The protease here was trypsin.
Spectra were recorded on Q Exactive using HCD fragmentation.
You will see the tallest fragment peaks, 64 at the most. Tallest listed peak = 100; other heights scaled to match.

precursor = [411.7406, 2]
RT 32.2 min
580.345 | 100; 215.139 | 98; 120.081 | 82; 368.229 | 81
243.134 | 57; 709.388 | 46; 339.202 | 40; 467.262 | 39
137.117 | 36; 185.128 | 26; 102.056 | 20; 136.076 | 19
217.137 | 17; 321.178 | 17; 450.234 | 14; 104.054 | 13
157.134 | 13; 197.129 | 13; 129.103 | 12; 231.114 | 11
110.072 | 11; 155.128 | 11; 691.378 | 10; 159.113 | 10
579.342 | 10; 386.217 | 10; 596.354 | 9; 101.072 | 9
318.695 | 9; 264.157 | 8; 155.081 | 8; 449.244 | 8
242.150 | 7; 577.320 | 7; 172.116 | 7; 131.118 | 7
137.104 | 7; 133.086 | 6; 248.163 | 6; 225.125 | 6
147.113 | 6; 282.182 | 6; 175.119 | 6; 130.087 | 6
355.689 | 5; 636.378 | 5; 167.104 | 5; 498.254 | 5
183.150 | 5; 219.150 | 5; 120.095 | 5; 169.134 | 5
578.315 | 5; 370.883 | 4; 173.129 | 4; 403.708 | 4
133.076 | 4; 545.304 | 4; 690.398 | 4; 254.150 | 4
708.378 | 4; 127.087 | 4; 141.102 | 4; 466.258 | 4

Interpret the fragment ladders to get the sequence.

The precursor has m/z 411.7406 and charge 2+, which gives a neutral mass of 821.467 Da.

With water plus a proton (19.018) as the starting point, the y ladder from the C-terminus reads:
y1 185.128: +166.110 = R(+10.01)
y2 282.182: +97.054 = P
y3 339.202: +57.020 = G
y4 467.262: +128.060 = Q
y5 580.345: +113.083 = L/I
y6 709.388: +129.043 = E
Taking the last y ion from MH+ leaves 113.09 = L/I

Spectrum assigned to LELQGPR[Label:13C(6)15N(4)] (calc. 821.463 Da). The masses do not tell L from I, so that choice is not read from the ladders.

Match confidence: very strong
Ions assigned: y1 185.128, y2 282.182, y3 339.202, y4 467.262, y5 580.345, y6 709.388, b2 243.134, y4-NH3 450.234, y6-H2O 691.378, b2-H2O 225.125, a2 215.139, int. GP-CO 127.087, int. GP 155.081, int. LQ 242.150, Q immonium 101.072, E immonium 102.056